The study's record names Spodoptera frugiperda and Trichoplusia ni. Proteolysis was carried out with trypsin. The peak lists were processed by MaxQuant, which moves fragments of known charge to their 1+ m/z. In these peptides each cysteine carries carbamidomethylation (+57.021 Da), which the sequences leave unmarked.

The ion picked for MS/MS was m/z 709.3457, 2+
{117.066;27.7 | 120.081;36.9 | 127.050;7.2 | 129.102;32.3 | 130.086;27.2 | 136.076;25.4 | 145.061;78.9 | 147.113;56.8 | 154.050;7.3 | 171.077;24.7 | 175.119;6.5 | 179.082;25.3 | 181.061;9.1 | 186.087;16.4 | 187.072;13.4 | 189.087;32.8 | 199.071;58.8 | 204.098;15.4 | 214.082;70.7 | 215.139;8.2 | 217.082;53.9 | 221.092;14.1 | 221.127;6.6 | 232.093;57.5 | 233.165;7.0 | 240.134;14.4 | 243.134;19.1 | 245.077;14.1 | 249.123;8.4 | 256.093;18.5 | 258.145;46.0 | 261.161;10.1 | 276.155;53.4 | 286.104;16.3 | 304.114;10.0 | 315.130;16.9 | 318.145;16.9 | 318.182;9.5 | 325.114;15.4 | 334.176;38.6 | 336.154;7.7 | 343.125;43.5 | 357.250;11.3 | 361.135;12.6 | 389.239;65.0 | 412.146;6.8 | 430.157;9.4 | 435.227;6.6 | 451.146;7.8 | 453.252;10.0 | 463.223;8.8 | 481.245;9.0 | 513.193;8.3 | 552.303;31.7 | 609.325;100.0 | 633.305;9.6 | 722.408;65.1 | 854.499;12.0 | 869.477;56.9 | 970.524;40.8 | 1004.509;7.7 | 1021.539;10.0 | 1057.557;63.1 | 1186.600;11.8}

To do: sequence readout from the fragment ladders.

The precursor ion (m/z 709.3457, charge 2+) has a neutral mass of 1416.677 Da.

y series, reading in from the C-terminus, initial value water plus a proton (19.018):
y1 147.113: +128.095 = K
y2 276.155: +129.042 = E
y3 389.239: +113.084 = L/I
y4 552.303: +163.064 = Y
y5 609.325: +57.022 = G
y6 722.408: +113.083 = L/I
y7 869.477: +147.069 = F
y8 970.524: +101.047 = T
y9 1057.557: +87.033 = S
y10 1186.600: +129.043 = E
End of the y ladder to MH+: 231.08 = possibly A + C(+57.02) (order not shown)

From the N-terminus, the b series, with one proton (1.007) as its origin:
b2 145.061: +144.054 = possibly G + S (order not shown)
b3 232.093: +87.032 = S
b4 361.135: +129.042 = E

Result: <gap 144.054>SESTFLGYLEK, incomplete where a mass is shown. Leu and Ile weigh the same, so both are written L.

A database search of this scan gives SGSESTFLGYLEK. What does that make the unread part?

- SG: calculated 144.053, observed 144.054
Total: 1416.677 Da calculated, 1416.677 Da from the precursor.

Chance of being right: 99%
Peak labels: 117.07 a2 | 120.08 imm. F | 127.05 b2-H2O | 129.10 y1-H2O | 130.09 y1-NH3 | 136.08 imm. Y | 145.06 b2 | 147.11 y1 | 171.08 int ST-H2O | 189.09 int ST | 199.07 int SE-H2O | 204.10 a3 | 214.08 b3-H2O | 215.14 int LE-CO | 217.08 int SE | 221.09 int GY | 221.13 int TF-CO | 232.09 b3 | 233.17 int FL-CO | 243.13 int LE | 249.12 int TF | 258.15 y2-H2O | 261.16 int FL | 276.16 y2 | 286.10 int SES-H2O | 304.11 int SES | 318.15 int STF-H2O | 318.18 int FLG | 334.18 int LGY | 336.15 int STF | 343.13 b4-H2O | 361.14 b4 | 389.24 y3 | 430.16 b5-H2O | 481.25 int FLGY | 552.30 y4 | 609.33 y5 | 722.41 y6 | 869.48 y7 | 970.52 y8 | 1057.56 y9 | 1186.60 y10